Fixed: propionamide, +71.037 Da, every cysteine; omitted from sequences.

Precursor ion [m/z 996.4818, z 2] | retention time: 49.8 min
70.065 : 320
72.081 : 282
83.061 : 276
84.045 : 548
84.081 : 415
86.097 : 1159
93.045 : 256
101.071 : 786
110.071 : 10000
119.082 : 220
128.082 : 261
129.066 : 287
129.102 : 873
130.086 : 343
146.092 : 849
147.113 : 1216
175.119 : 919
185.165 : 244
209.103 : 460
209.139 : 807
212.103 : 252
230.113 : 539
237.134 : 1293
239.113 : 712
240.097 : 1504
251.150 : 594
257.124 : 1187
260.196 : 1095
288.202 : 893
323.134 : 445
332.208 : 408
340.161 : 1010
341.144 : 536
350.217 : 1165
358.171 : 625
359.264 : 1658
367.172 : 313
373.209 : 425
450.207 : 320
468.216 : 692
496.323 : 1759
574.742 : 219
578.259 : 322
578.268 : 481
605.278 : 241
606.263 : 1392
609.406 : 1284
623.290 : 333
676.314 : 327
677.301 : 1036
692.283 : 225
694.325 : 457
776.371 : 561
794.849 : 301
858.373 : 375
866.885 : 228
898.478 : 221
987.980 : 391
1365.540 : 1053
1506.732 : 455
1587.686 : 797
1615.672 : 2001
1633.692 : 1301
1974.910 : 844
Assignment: QQTQHAVEGDCDIHVLK (99%)
PTMs: only the fixed ones | Chemical formula: C83H134N26O29S | Backbone bonds with an ion: 11 of 16 | Protein match: Alpha-2-HS-glycoprotein (AHSG, P12763) | Species: Bos taurus
Annotation:
110.071	immonium H
496.323	y_4
359.264	y_3
240.097	b_2-17
606.263	b_5-17
1633.692	b_14
237.134	int(HV)
609.406	y_5
147.113	y_1
257.124	b_2
350.217	int(IHV)
86.097	immonium L/I
260.196	y_2
1365.540	b_12-18
677.301	b_6-17
340.161	b_3-18
129.102	y_1-18
209.139	int(HV-28)
101.071	a_1
239.113	b_2-18
468.216	b_4-18
358.171	b_3
251.150	int(IH)
776.371	b_7-17
84.045	immonium E-18
230.113	int(QT)
341.144	b_3-17
209.103	int(HA)
694.325	b_6
1506.732	y_13
84.081	immonium K-17
858.373	b_15-17^2+
130.086	y_1-17
623.290	b_5
676.314	b_6-18
367.172	int(TQH)
72.081	immonium V
212.103	int(QT-18)
605.278	b_5-18
866.885	b_15^2+
692.283	b_12^2+
898.478	y_7

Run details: The specimen is from Homo sapiens. Protease: trypsin. Data were collected on Q Exactive.